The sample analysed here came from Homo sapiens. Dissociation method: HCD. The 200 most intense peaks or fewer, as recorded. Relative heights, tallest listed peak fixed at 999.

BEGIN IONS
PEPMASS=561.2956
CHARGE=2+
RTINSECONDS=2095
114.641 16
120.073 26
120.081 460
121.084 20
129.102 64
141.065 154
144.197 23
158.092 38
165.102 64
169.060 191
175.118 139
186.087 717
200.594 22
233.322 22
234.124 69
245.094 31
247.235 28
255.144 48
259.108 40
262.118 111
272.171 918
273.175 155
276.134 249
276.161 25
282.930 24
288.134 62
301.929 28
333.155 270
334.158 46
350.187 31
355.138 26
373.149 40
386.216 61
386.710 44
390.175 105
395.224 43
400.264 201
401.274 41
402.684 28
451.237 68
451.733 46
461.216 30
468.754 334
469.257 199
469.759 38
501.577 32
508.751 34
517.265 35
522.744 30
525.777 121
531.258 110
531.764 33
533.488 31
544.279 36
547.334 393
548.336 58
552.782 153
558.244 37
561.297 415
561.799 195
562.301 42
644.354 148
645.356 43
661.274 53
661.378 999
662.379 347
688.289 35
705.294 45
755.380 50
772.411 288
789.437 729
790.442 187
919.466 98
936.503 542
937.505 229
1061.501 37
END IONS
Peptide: ANFQNFKPR
Certainty: high
Alternative assignments: none found
Theoretical neutral mass: 1120.5778 Da; Error: -1.0 ppm; Intensity explained: 86%; Bond coverage: 8 of 8; Taxon: Homo sapiens; Stretches of unproven order: none
Interpreted peaks: 661.378 = y5, 272.171 = y2, 789.437 = y6, 186.087 = b2, 936.503 = y7, 120.081 = imm. F, 561.297 = prec^2, 547.334 = y4, 662.379 = y5+i, 468.754 = y7^2, 772.411 = y6-NH3, 333.155 = b3, 276.134 = FQ internal, 937.505 = y7+i, 400.264 = y3, 469.257 = y7^2+i, 561.799 = prec^2+i, 169.060 = b2-NH3, 790.442 = y6+i, 273.175 = y2+i, 552.782 = prec-NH3^2, 644.354 = y5-NH3, 175.118 = y1, 525.777 = y8^2, 262.118 = NF internal, 390.175 = NFQ internal, 234.124 = NF-CO internal, 548.336 = y4+i, 255.144 = y2-NH3, 334.158 = b3+i, 705.294 = b6-NH3, 386.710 = y6-NH3^2, 645.356 = y5-NH3+i, 395.224 = y6^2, 562.301 = prec^2+2i, 469.759 = y7^2+2i, 158.092 = a2, 517.265 = y8-NH3^2, 461.216 = b4, 121.084 = imm. F+i